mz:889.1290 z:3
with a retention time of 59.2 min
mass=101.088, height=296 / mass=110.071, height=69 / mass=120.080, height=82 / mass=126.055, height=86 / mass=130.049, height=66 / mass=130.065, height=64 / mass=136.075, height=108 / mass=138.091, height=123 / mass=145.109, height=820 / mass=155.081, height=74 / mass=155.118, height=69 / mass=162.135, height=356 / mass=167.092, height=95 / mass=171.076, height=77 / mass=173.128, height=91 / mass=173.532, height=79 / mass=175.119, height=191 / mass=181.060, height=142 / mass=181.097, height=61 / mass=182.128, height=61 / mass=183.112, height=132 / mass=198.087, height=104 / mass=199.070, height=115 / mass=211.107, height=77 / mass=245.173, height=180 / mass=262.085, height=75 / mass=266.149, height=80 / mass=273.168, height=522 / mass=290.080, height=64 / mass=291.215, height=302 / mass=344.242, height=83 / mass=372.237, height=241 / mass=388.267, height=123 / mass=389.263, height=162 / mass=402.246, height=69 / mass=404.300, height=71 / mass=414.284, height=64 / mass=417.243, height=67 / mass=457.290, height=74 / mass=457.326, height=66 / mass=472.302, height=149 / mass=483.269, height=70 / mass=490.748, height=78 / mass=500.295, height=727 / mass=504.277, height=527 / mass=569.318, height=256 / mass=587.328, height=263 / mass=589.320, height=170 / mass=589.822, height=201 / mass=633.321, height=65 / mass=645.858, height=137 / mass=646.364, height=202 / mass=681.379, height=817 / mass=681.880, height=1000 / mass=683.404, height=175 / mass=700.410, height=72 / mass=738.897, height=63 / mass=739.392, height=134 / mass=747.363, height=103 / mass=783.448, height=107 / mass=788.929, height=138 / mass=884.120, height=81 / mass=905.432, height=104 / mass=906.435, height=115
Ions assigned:
y11^2+i: 681.88
cleaved tag: 145.11
y11^2: 681.38
b3: 500.30
y4: 504.28
b1: 273.17
b4: 587.33
b4-H2O: 569.32
b2: 372.24
y10^2+i: 646.36
y9^2+i: 589.82
y1: 175.12
a1: 245.17
y9^2: 589.32
a3: 472.30
y10^2: 645.86
y8+i: 906.44
b6-H2O: 783.45
y8: 905.43
y6: 747.36
a2: 344.24
int. TC[+57.0215]: 262.09
b5: 700.41
b3-NH3: 483.27
y3: 417.24
int. ALK[+144.1021]: 457.33
y5: 633.32
int. C[+57.0215]E: 290.08
y12^2: 738.90
Assignment: [+144.1021]-QVQSLTC[+57.0215]EVDALK[+144.1021]GTNESLER, confident
Calculated mass: 2664.3632 Da; Intensity explained: 65%; Backbone bonds with an ion: 15 of 20; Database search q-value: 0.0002; Species: Homo sapiens; Observed mass: 2664.365 Da

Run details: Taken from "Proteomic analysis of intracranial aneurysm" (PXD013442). The biological material was derived from Homo sapiens. Sample details: material: brain vessel tissue; groups in itraq mix: control and three intracranial aneurysm subgroups (pooled). Proteolysis was carried out with trypsin. Fragmentation was carried out by HCD, with LTQ Orbitrap as the instrument.